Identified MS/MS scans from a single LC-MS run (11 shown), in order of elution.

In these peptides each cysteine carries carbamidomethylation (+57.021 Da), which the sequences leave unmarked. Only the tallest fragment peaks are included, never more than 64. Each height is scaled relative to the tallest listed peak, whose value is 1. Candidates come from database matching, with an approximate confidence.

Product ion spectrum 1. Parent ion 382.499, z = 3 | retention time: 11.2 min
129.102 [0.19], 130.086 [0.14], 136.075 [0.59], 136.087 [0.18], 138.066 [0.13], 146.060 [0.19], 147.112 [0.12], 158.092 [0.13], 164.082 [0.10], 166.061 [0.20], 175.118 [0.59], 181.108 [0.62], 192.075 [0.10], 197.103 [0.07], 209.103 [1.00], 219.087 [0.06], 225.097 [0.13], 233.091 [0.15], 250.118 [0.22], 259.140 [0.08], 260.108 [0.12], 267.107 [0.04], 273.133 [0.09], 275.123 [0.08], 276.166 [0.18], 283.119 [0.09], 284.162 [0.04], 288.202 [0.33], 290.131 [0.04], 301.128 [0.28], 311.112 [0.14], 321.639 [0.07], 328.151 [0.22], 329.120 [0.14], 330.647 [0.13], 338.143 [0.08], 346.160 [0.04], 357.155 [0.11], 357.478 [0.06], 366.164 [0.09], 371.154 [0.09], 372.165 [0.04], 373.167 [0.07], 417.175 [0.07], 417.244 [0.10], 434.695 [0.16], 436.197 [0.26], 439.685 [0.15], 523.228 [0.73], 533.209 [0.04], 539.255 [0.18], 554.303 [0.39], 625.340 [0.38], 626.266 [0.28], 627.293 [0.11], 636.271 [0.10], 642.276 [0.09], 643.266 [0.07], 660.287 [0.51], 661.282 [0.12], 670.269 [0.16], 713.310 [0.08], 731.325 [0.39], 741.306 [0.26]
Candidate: NYHAHSCTR (99%)
Formula: C46H68N18O15S | Monoisotopic mass: 1144.4832 Da | Bonds covered: 7 of 8 | Protein: Pyridoxal phosphate phosphatase PHOSPHO2 (Phospho2, Q9D9M5)
Peak assignments: 136.075 Y immonium, 158.092 y1-NH3, 175.118 y1, 250.118 a2, 259.140 y2-NH3, 276.166 y2, 290.131 y7+++, 321.639 y5-H2O++, 330.647 y5++, 346.160 int HAH, 366.164 y6++, 372.165 int YHA, 434.695 y7++, 436.197 y3, 523.228 y4, 642.276 y5-H2O, 643.266 y5-NH3, 660.287 y5, 713.310 y6-H2O, 731.325 y6

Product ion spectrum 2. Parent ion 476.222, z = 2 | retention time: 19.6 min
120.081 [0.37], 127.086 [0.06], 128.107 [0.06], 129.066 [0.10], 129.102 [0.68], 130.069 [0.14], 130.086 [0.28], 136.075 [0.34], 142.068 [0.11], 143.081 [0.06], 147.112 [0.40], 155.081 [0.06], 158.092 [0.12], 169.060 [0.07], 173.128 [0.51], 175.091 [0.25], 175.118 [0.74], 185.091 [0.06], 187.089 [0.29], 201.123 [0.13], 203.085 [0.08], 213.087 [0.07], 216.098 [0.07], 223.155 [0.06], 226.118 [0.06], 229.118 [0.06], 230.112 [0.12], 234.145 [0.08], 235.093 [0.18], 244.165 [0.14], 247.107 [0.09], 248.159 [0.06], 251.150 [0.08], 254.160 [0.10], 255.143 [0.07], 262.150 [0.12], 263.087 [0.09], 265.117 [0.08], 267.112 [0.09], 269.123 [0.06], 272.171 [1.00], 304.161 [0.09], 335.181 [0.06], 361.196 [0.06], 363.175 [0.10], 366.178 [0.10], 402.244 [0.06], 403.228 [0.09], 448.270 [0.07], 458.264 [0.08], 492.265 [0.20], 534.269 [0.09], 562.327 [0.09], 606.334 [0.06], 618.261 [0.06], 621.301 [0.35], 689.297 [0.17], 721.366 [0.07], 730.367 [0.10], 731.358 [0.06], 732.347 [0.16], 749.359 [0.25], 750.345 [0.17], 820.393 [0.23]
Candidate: MAQSMVER (99%)
Formula: C37H66N12O13S2 | Monoisotopic mass: 950.4314 Da | Bonds covered: 7 of 7 | Protein: Ankyrin repeat and MYND domain-containing protein 1 (Ankmy1, Q8C0W1)
Peak assignments: 158.092 y1-NH3, 175.091 a2, 175.118 y1, 203.085 b2, 304.161 y2, 366.178 y6-H2O++, 403.228 y3, 534.269 y4, 621.301 y5, 749.359 y6, 820.393 y7

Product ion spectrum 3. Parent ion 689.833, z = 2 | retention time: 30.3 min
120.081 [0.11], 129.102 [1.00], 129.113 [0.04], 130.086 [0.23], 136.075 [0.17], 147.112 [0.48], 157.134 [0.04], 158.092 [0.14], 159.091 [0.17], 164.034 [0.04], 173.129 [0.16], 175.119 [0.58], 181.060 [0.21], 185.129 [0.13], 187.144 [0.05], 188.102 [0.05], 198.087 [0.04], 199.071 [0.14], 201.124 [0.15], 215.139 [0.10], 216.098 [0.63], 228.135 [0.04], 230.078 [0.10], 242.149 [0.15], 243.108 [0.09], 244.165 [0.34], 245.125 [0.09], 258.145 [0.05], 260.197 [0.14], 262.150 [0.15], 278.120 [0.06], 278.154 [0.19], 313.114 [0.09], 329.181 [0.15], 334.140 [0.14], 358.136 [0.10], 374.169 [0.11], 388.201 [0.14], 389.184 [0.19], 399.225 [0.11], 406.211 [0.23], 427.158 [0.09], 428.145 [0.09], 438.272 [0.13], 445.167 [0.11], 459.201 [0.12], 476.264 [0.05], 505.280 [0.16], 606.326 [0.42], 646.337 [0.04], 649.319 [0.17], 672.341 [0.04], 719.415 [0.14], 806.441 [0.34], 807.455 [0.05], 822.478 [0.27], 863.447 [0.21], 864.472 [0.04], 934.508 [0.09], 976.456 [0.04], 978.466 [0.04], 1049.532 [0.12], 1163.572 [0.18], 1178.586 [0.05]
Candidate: SQNDQSITVQMK (99%)
Formula: C55H95N17O22S | Monoisotopic mass: 1377.6558 Da | Bonds covered: 10 of 11 | Protein: GRIP and coiled-coil domain-containing protein 2 (Gcc2, Q8CHG3)
Peak assignments: 129.102 y1-H2O, 130.086 y1-NH3, 147.112 y1, 188.102 a2, 198.087 b2-H2O, 199.071 b2-NH3, 216.098 b2, 278.154 y2, 313.114 b3-NH3, 329.181 int QSI, 358.136 int QND, 388.201 y3-H2O, 389.184 y3-NH3, 406.211 y3, 427.158 b4-H2O, 428.145 b4-NH3, 445.167 b4, 505.280 y4, 606.326 y5, 719.415 y6, 806.441 y7, 934.508 y8, 1049.532 y9, 1163.572 y10

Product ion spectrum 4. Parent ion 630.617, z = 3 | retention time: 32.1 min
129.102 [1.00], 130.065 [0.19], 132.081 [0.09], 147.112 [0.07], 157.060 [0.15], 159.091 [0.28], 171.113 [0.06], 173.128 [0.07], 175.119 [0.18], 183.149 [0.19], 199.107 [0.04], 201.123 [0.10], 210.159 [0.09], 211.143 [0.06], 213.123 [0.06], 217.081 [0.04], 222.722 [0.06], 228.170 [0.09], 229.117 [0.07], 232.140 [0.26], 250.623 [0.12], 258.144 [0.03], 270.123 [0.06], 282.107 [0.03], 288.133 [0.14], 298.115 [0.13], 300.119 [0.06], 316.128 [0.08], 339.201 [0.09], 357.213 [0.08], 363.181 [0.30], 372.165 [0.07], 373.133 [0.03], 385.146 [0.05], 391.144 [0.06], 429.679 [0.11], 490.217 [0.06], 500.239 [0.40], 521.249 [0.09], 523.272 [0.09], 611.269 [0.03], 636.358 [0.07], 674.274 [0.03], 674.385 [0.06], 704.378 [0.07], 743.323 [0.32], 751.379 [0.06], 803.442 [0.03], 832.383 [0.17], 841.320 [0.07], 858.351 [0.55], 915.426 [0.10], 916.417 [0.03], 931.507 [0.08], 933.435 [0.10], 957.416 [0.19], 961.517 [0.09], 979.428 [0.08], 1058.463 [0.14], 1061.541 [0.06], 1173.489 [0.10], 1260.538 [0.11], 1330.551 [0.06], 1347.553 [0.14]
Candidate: KVEWSSDTVDNEHMGR (99%)
Formula: C78H120N24O29S | Monoisotopic mass: 1888.8374 Da | Bonds covered: 13 of 15 | Protein: E3 ubiquitin-protein ligase PPP1R11 (Ppp1r11, Q8K1L5)
Peak assignments: 159.091 W immonium, 173.128 int TV-CO, 175.119 y1, 201.123 int TV, 210.159 b2-H2O, 211.143 b2-NH3, 217.081 int DT, 228.170 b2, 229.117 int VE, 232.140 y2, 250.623 y4++, 288.133 int EW-CO, 298.115 int EW-H2O, 316.128 int EW, 339.201 b3-H2O, 357.213 b3, 363.181 y3, 372.165 y6++, 391.144 int SSDT, 429.679 y7++, 500.239 y4, 611.269 y5-H2O, 674.274 y12++, 743.323 y6, 832.383 b7, 841.320 y7-NH3, 858.351 y7, 915.426 b8-H2O, 933.435 b8, 957.416 y8, 1058.463 y9, 1173.489 y10, 1260.538 y11, 1347.553 y12

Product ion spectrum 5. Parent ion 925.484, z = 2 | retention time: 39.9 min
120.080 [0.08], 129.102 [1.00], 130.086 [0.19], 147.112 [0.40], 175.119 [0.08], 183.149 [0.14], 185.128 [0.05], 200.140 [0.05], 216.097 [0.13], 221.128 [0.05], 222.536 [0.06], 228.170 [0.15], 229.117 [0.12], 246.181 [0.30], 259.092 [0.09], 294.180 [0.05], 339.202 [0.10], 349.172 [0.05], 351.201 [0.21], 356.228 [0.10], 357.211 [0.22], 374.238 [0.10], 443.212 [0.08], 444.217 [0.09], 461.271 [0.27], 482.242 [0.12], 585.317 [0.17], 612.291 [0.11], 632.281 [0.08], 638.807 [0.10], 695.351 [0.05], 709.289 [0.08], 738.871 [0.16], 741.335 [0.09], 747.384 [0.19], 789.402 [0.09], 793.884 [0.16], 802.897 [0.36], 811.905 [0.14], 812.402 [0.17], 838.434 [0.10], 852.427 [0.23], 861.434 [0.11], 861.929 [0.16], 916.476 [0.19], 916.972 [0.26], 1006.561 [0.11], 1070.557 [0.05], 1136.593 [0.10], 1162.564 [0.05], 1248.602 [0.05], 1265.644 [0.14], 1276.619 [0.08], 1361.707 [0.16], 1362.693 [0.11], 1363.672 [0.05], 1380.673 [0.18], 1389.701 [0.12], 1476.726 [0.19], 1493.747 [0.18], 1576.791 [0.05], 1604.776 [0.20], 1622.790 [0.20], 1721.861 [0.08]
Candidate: KVELDEYRENISQVK (99%)
Formula: C80H132N22O28 | Monoisotopic mass: 1848.9581 Da | Bonds covered: 12 of 14 | Protein: Structural maintenance of chromosomes protein 5 (Smc5, Q8CG46)
Peak assignments: 129.102 y1-H2O, 130.086 y1-NH3, 147.112 y1, 216.097 int SQ, 228.170 b2, 229.117 int VE, 246.181 y2, 339.202 b3-H2O, 356.228 y3-H2O, 357.211 b3, 374.238 y3, 461.271 y4, 585.317 b5, 638.807 b10++, 695.351 b11++, 738.871 b12++, 747.384 y12++, 793.884 b13-H2O++, 802.897 b13++, 811.905 y13++, 812.402 y13++ 13C, 852.427 b14++, 861.434 y14++, 861.929 y14++ 13C, 916.476 parent-H2O++, 916.972 parent-NH3++, 1136.593 y9, 1162.564 b9, 1248.602 y10-NH3, 1265.644 y10, 1276.619 b10, 1361.707 a11, 1380.673 y11, 1389.701 b11, 1476.726 b12, 1493.747 y12, 1576.791 a13, 1604.776 b13, 1622.790 y13, 1721.861 y14

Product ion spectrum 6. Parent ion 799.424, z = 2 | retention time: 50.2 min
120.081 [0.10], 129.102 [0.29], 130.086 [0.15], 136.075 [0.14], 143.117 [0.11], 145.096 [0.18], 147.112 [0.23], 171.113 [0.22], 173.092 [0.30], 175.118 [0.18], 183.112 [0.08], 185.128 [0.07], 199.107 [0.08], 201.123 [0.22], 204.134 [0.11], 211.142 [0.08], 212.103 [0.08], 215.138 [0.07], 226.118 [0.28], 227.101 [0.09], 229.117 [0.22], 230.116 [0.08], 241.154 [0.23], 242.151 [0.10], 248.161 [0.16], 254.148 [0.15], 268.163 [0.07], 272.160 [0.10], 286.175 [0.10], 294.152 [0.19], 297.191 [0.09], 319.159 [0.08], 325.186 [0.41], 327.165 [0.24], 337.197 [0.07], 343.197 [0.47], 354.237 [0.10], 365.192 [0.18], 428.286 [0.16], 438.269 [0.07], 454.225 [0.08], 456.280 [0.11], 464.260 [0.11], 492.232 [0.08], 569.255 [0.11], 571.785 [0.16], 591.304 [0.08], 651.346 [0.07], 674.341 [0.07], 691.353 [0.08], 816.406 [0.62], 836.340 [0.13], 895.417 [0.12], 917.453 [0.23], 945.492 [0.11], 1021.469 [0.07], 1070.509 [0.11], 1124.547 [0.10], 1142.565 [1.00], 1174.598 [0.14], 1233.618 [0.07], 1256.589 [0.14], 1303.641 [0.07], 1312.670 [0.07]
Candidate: TALGLPQTPQVEDTK (99%)
Formula: C69H116N18O25 | Monoisotopic mass: 1596.8359 Da | Bonds covered: 9 of 14 | Protein: Fibrous sheath-interacting protein 2 (Fsip2, A2ARZ3)
Peak assignments: 129.102 y1-H2O, 130.086 y1-NH3, 143.117 int LG-CO, 145.096 a2, 147.112 y1, 171.113 int LG, 173.092 b2, 185.128 int AL, 199.107 int TP, 201.123 int VE-CO, 211.142 int LP, 226.118 int PQ, 229.117 int VE, 242.151 int ALG, 248.161 y2, 268.163 b3-H2O, 286.175 b3, 325.186 b4-H2O, 327.165 int PQT, 343.197 b4, 428.286 a5, 438.269 b5-H2O, 454.225 int PQVE, 456.280 b5, 492.232 y4, 569.255 int PQVED, 571.785 y10++, 651.346 int PQTPQV, 816.406 y7, 917.453 y8, 1124.547 y10-H2O, 1142.565 y10, 1312.670 y12

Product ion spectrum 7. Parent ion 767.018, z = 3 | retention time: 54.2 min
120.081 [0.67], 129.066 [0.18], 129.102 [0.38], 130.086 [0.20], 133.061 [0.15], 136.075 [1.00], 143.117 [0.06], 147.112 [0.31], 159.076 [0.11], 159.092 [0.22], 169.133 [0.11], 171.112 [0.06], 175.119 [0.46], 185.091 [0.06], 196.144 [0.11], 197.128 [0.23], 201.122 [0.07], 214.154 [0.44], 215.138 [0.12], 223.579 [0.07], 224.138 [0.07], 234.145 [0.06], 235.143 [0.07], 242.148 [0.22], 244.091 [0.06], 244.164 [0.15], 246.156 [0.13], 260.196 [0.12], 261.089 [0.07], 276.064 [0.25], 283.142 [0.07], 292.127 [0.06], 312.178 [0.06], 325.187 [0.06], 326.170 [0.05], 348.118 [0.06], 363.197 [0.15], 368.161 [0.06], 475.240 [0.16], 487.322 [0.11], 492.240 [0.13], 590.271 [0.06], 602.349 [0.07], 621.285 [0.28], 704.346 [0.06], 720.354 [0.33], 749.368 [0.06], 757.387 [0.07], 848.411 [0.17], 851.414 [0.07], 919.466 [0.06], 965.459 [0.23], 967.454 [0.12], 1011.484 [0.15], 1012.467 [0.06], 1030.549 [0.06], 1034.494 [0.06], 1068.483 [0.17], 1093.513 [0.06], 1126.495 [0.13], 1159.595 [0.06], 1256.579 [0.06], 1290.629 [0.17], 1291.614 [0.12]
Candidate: QITAQAWDGTTDYQVEETSR (90%)
Formula: C97H147N27O38 | Monoisotopic mass: 2298.0400 Da | Bonds covered: 9 of 19 | Protein: 17S U2 SnRNP complex component HTATSF1 (Htatsf1, Q8BGC0)
Peak assignments: 136.075 Y immonium, 159.092 W immonium, 175.119 y1, 214.154 a2, 224.138 b2-H2O, 242.148 b2, 325.187 b3-H2O, 326.170 b3-NH3, 363.197 y3, 492.240 y4, 621.285 y5, 720.354 y6, 848.411 y7, 1011.484 y8, 1126.495 y9

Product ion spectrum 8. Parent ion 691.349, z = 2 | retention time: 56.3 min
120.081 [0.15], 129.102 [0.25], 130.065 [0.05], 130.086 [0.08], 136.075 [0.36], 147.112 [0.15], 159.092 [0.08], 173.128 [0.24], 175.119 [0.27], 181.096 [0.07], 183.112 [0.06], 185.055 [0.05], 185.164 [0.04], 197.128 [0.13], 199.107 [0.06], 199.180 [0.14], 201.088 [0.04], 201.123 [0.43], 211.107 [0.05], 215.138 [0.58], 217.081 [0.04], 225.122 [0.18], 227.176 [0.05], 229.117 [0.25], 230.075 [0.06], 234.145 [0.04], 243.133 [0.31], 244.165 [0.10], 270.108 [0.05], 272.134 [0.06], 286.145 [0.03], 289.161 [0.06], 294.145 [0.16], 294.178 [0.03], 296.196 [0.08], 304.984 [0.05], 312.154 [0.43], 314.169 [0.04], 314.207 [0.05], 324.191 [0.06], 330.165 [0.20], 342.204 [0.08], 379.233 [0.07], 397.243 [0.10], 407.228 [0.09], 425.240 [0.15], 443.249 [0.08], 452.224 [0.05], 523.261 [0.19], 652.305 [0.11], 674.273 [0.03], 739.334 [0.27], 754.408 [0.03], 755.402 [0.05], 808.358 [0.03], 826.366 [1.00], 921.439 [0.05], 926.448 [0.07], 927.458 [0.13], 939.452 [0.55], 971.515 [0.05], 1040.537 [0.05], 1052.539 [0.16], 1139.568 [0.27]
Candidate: ELSLLSSEAYNR (99%)
Formula: C59H96N16O22 | Monoisotopic mass: 1380.6885 Da | Bonds covered: 10 of 11 | Protein: Serine/threonine-protein kinase haspin (Haspin, Q9Z0R0)
Peak assignments: 136.075 Y immonium, 173.128 int LS-CO, 175.119 y1, 183.112 int LS-H2O, 199.180 int LL-CO, 201.088 int EA, 201.123 int LS, 215.138 a2, 217.081 int SE, 225.122 b2-H2O, 227.176 int LL, 243.133 b2, 272.134 y2-NH3, 289.161 y2, 296.196 int LSL-H2O, 312.154 b3-H2O, 314.207 int LSL, 330.165 b3, 425.240 b4-H2O, 443.249 b4, 452.224 y3, 523.261 y4, 652.305 y5, 739.334 y6, 808.358 y7-H2O, 826.366 y7, 921.439 y8-H2O, 939.452 y8, 1052.539 y9, 1139.568 y10

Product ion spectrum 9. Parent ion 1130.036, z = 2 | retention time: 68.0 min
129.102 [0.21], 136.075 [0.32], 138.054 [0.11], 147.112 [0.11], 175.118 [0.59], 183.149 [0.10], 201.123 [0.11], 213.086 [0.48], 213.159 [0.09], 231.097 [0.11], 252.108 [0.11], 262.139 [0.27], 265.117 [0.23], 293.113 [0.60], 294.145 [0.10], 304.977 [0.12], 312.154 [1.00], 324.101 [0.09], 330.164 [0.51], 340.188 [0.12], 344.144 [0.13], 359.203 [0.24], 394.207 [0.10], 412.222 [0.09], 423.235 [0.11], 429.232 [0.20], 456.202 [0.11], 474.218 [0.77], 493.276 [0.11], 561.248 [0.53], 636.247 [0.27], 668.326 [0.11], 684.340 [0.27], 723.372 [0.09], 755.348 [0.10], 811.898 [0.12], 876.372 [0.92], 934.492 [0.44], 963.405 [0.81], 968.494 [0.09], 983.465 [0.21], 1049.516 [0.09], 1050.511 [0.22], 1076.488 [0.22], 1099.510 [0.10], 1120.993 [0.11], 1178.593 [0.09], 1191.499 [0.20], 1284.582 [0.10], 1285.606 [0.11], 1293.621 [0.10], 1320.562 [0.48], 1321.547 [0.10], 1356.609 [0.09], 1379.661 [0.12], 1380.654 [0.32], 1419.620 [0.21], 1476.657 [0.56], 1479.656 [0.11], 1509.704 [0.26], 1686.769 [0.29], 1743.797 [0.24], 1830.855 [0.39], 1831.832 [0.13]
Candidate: ETVVSGPLGVEDISPSMSPDDK (99%)
Formula: C95H155N23O38S | Monoisotopic mass: 2258.0624 Da | Bonds covered: 15 of 21
Peak assignments: 129.102 y1-H2O, 147.112 y1, 201.123 int TV, 213.086 b2-H2O, 231.097 b2, 262.139 y2, 312.154 b3-H2O, 330.164 b3, 344.144 int VED, 429.232 b4, 456.202 y4-H2O, 474.218 y4, 561.248 y5, 876.372 y8, 963.405 y9, 1076.488 y10, 1320.562 y12, 1419.620 y13, 1476.657 y14, 1686.769 y16, 1743.797 y17, 1830.855 y18

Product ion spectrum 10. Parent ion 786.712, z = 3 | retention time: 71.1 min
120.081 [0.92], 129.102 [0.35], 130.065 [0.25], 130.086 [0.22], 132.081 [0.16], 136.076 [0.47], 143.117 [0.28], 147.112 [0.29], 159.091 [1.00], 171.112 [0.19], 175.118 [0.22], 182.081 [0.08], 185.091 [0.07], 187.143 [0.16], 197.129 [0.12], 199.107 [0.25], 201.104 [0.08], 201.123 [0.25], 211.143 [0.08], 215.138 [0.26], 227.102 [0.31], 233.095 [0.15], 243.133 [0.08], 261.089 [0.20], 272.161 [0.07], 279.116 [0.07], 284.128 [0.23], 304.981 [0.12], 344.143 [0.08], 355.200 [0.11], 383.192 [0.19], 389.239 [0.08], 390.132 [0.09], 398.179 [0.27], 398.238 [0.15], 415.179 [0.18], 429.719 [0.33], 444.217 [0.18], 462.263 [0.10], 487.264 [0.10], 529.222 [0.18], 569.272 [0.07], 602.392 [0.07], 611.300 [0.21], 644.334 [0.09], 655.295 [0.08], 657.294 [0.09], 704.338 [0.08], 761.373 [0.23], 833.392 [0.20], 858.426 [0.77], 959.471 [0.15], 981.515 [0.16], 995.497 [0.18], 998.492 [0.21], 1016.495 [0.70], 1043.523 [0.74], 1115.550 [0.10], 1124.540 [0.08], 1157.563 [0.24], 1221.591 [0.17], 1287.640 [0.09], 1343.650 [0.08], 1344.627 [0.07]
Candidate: MEEATLPEGVWVGTPPSDVSTR (90%)
Formula: C102H160N26O36S | Monoisotopic mass: 2357.1209 Da | Bonds covered: 9 of 21 | Protein: Protein FAM170A (Fam170a, Q66LM6)
Peak assignments: 159.091 W immonium, 175.118 y1, 233.095 a2, 261.089 b2, 383.192 int PEGV, 390.132 b3, 429.719 y8++, 462.263 y4, 569.272 int PEGVW, 657.294 b6-H2O, 761.373 y7, 858.426 y8, 959.471 y9, 998.492 y10-H2O, 1016.495 y10, 1115.550 y11

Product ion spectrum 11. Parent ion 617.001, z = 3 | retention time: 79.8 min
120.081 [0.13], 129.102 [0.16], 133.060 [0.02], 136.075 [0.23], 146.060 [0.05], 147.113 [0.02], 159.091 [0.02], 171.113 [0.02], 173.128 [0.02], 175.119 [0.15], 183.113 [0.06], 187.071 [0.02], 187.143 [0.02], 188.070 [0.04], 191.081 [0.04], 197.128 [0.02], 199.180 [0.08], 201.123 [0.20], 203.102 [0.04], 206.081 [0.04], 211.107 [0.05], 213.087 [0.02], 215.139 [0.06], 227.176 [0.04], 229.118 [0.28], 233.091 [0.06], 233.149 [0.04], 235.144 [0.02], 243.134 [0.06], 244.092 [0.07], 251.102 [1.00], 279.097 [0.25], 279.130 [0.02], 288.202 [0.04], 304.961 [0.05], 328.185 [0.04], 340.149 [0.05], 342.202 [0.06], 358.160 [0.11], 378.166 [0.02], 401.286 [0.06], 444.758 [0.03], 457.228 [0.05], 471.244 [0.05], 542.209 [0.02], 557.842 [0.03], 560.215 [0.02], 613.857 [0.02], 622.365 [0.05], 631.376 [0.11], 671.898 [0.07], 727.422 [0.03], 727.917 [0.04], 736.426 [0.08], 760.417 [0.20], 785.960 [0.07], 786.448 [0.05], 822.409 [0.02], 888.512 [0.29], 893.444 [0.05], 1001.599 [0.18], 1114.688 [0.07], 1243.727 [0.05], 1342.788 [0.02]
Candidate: DYVEVELLKETELIR (99%)
Formula: C83H137N19O28 | Monoisotopic mass: 1847.9880 Da | Bonds covered: 12 of 14 | Protein: Tektin-4 (Tekt4, Q149S1)
Peak assignments: 136.075 Y immonium, 175.119 y1, 199.180 int LL-CO, 201.123 int VE-CO, 211.107 int VE-H2O, 215.139 int EL-CO, 227.176 int LL, 229.118 int VE, 243.134 int EL, 251.102 a2, 279.097 b2, 288.202 y2, 328.185 int VEV, 340.149 int EVE-H2O, 342.202 int VEL, 358.160 int EVE, 378.166 b3, 401.286 y3, 444.758 y7++, 457.228 int VEVE, 471.244 int EVEL, 557.842 y9++, 613.857 y10-NH3++, 622.365 y10++, 631.376 y5, 671.898 y11++, 727.422 y12-H2O++, 727.917 y12-NH3++, 736.426 y12++, 760.417 y6, 785.960 y13++, 888.512 y7, 1001.599 y8, 1114.688 y9, 1243.727 y10, 1342.788 y11

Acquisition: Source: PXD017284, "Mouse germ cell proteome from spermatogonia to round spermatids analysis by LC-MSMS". Sample: Mus musculus. Conditions of this sample: material: male germ cells; time: round spermatids; fraction: fraction 1. The protein sample was treated with trypsin for digestion. Mass spectrometer Q Exactive HF, fragmentation HCD.